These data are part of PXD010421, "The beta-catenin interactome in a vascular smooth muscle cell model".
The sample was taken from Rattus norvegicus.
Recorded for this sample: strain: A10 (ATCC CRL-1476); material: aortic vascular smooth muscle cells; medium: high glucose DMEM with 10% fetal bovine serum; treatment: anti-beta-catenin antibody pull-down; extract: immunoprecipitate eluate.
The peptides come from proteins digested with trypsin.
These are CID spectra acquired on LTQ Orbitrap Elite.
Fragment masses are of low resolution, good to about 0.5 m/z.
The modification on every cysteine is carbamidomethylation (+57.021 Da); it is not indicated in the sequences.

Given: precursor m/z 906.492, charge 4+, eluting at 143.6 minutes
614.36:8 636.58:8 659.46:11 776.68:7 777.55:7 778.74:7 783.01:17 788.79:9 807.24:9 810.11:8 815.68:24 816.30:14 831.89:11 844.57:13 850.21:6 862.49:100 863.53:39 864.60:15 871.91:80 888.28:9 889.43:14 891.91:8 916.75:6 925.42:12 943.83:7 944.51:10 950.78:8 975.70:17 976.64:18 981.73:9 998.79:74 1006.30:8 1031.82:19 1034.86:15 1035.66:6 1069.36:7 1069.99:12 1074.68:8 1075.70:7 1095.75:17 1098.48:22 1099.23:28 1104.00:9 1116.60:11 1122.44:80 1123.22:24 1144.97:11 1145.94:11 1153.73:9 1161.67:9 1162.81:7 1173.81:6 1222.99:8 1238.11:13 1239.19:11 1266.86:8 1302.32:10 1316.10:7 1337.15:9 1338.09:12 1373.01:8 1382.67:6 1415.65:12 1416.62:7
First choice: CVASNVYGVAQSVVNLIVHGPPTVSVLPEGPVHVK (fairly high)
Theoretical neutral mass: 3621.9341 Da
Cleavages seen: 15 of 34
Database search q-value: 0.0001
Order not shown by the fragments: C1-A3, N5-Y7, G8-V9, A10-Q11, S12-V13, V14-L16, V18-H19, P21-V24, P28-E29, G30-K35
Peaks accounted for:
636.58	y6
778.74	y15 2+
807.24	y16 2+
862.49	y8
863.53	y8 M+1
888.28	b17 2+
891.91	y26 3+
975.70	y9
981.73	y19 2+
1006.30	b19 2+
1034.86	b20 2+
1069.36	y31 3+
1074.68	y10
1075.70	y10 M+1
1098.48	y32 3+
1122.44	y33 3+ or b22-H2O 2+
1144.97	y22 2+
1161.67	y11
1162.81	y11 M+1
1238.11	y24 2+
1337.15	y26 2+
1415.65	y28 2+